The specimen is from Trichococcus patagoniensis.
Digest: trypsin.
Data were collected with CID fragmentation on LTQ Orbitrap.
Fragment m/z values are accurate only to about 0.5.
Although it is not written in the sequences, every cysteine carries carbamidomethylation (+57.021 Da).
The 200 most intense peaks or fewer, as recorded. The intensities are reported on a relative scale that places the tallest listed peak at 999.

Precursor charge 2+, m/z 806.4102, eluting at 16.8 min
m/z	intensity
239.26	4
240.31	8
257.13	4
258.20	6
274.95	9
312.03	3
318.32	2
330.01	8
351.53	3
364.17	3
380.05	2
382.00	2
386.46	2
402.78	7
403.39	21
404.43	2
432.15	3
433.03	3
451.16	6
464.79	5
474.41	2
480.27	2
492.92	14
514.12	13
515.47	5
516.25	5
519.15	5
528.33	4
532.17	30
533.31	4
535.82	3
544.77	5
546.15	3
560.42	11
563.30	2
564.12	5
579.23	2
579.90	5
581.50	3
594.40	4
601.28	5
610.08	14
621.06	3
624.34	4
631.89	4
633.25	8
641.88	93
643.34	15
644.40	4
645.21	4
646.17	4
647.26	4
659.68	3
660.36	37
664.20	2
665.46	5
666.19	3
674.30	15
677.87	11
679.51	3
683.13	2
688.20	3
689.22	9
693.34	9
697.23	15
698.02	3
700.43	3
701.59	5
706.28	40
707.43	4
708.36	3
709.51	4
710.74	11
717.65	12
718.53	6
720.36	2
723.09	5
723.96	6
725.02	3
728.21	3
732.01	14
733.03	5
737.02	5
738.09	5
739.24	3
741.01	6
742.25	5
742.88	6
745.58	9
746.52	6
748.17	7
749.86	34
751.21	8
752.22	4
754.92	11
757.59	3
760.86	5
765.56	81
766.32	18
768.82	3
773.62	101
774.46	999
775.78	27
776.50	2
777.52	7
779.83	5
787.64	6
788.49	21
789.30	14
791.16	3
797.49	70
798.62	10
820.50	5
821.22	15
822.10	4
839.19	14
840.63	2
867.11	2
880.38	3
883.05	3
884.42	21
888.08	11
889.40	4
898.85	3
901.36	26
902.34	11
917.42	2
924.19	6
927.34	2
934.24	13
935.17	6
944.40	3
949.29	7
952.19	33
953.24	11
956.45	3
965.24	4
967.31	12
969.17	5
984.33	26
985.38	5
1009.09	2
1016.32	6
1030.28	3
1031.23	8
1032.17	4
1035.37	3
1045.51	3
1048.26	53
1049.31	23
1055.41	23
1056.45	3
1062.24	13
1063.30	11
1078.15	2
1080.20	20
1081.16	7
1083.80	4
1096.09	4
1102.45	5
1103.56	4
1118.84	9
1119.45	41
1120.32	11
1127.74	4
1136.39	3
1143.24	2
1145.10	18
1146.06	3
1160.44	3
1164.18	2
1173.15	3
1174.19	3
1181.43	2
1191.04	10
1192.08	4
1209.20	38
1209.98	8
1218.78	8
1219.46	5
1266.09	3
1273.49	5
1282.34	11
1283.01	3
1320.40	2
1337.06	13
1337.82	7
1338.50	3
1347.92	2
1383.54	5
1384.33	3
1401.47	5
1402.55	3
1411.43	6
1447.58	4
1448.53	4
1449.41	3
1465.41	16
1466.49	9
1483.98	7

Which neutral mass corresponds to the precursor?
Mass (neutral) 1610.806 Da, computed as (m/z − 1.00728) × 2.

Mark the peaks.
y6 (773.62), y10^2 (641.88), p-H2O^2 (797.49), y8 (1048.26), y9 (1119.45), y11^2 (706.28), b10 (1209.20), y5 (660.36), y12^2 (749.86), b8 (952.19), y4 (532.17), y7 (901.36), y8 13C (1049.31), y7-NH3 (884.42), y7 13C (902.34), y9 13C (1120.32), b8 13C (953.24), y4 13C (533.31)

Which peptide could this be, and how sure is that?
LSEYAM(ox)QLQEKQK
Conf.: confident

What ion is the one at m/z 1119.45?
m/z 1119.45 = y9; the last 9 residues (AMQLQEKQK), charge 1+.

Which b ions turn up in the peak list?
b8 and b10.

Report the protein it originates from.
Small ribosomal subunit protein uS4 (rpsD, A0A2T5IR70), residues 44 to 56.